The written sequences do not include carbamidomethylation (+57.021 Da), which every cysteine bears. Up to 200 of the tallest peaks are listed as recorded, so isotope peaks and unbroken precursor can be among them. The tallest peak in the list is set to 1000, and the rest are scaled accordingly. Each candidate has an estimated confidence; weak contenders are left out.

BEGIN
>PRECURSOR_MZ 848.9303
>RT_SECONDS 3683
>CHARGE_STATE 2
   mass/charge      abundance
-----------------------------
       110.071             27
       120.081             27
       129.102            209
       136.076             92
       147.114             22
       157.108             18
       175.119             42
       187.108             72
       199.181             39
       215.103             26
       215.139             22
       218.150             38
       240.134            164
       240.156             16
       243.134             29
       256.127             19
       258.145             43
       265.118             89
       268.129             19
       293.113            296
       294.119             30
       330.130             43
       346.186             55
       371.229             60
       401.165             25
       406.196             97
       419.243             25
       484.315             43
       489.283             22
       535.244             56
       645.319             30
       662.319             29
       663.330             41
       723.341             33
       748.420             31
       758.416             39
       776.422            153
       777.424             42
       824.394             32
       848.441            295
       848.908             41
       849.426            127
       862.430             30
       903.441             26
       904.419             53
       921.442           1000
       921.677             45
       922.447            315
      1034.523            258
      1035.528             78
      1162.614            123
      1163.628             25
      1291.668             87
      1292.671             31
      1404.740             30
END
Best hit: YEIEKIPTTFENGR (prob. 99%)
Calculated monoisotopic mass: 1695.8468 Da
Mass error: -0.4 ppm
Intensity explained: 75%
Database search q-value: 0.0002
Protein: Apolipoprotein D (APOD, P05090)
Position in protein: 47-60
Taxon: Homo sapiens
Measured neutral mass: 1695.846 Da
Peaks accounted for: [(921.442, "y(8)"), (922.447, "y(8) isotope"), (293.113, "b(2)"), (1034.523, "y(9)"), (240.134, "int. EK-H2O"), (776.422, "b(6)"), (1162.614, "y(10)"), (406.196, "b(3)"), (136.076, "immonium Y"), (265.118, "a(2)"), (1291.668, "y(11)"), (1035.528, "y(9) isotope"), (371.229, "int. IEK"), (535.244, "b(4)"), (346.186, "y(3)"), (904.419, "y(8)-NH3"), (258.145, "int. EK"), (484.315, "int. IEKI"), (175.119, "y(1)"), (777.424, "b(6) isotope"), (663.330, "b(5)"), (758.416, "b(6)-H2O"), (723.341, "y(6)"), (824.394, "y(7)"), (748.420, "a(6)"), (1292.671, "y(11) isotope"), (294.119, "b(2) isotope"), (1404.740, "y(12)"), (645.319, "b(5)-H2O"), (243.134, "int. EI"), (120.081, "immonium F"), (903.441, "y(8)-H2O"), (215.139, "int. EI-CO"), (157.108, "y(1)-H2O")]

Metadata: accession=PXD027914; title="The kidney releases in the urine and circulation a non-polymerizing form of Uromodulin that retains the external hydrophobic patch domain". Sample organism: Homo sapiens. Recorded for this sample: material: urine; method: Orbitrap Exploris 480, FAIMS 3 compensation voltages, 180 min gradient. The peptides result from digestion with trypsin. Precursors were fragmented using HCD.